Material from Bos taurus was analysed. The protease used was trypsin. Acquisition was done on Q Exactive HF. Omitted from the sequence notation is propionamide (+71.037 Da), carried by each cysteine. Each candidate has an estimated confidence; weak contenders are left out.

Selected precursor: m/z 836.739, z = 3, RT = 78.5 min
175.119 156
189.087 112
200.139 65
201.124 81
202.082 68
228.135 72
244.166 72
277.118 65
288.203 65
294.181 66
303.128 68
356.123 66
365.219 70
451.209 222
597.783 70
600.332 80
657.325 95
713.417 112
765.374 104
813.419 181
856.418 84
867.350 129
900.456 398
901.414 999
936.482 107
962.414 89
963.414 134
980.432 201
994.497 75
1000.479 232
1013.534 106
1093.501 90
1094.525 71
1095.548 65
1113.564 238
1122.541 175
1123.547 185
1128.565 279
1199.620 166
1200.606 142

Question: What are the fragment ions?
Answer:
294.181,y2+ +FK
365.219,y3+ +A
657.325,y5+ +YE
901.414,y7+ +PM[Oxidation]
451.209,y7++
1000.479,y8+ +V
1113.564,y9+ +L
189.087,b2+ +TS
303.128,b3+ +N
867.350,b8+
980.432,b9+ +L
936.482,y8-CH4SO+
1095.548,y9-H2O+
1094.525,y19-H2O++
962.414,b9-H2O+
963.414,b9-NH3+
200.139,internal NL-CO
202.082,internal SN
228.135,internal NL

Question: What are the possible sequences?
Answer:
- TSNSQYDALITSNLVPM[Oxidation]YEAFK (99%)

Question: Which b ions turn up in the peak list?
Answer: b2, b3, b8 and b9.

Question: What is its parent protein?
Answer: Ectonucleotide pyrophosphatase/phosphodiesterase family member 3 (ENPP3, P15396), residues 700 to 721.

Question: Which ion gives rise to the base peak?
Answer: The peak at m/z 901.414 is y7+: the last 7 residues (PMYEAFK), charge 1+.

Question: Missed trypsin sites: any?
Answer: None were missed.